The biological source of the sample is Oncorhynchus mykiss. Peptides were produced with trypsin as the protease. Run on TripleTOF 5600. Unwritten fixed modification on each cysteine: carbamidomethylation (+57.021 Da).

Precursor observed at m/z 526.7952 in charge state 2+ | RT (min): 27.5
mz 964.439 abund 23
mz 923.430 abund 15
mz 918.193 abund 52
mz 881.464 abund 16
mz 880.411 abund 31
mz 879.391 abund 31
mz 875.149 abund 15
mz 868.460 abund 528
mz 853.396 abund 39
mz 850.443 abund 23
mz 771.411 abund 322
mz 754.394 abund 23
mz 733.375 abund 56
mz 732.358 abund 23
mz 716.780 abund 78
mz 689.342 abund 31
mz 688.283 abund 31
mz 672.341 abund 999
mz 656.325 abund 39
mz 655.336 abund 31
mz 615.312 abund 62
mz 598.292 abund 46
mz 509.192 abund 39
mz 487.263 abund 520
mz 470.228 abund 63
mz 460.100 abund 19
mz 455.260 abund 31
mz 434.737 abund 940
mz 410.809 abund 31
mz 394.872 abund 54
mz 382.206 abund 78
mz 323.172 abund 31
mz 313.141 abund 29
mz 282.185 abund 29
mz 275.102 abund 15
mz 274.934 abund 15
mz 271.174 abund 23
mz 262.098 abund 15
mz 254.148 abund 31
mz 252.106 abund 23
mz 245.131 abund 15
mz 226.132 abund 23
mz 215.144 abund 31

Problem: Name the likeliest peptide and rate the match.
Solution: ALPVGQPSQR (0.99)

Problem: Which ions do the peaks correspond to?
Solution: [(254.148, "internal PVG"), (282.185, "b3+"), (382.206, "internal PVGQ"), (434.737, "y8++"), (470.228, "y4-NH3+"), (487.263, "y4+"), (598.292, "y5-NH3+"), (615.312, "y5+"), (672.341, "y6+"), (733.375, "b8-NH3+"), (754.394, "y7-NH3+"), (771.411, "y7+"), (850.443, "y8-H2O+"), (868.460, "y8+")]

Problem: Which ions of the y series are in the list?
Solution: y4, y5, y6, y7 and y8.

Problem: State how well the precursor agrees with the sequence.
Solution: The expected m/z is 526.7960, making the error -1.5 ppm.

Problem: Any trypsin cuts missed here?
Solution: Missed cleavages: none.

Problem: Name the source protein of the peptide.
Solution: Tensin 1 (A0A8K9XFJ7), residues 295 to 304; it is shared, with other genes numbering 12.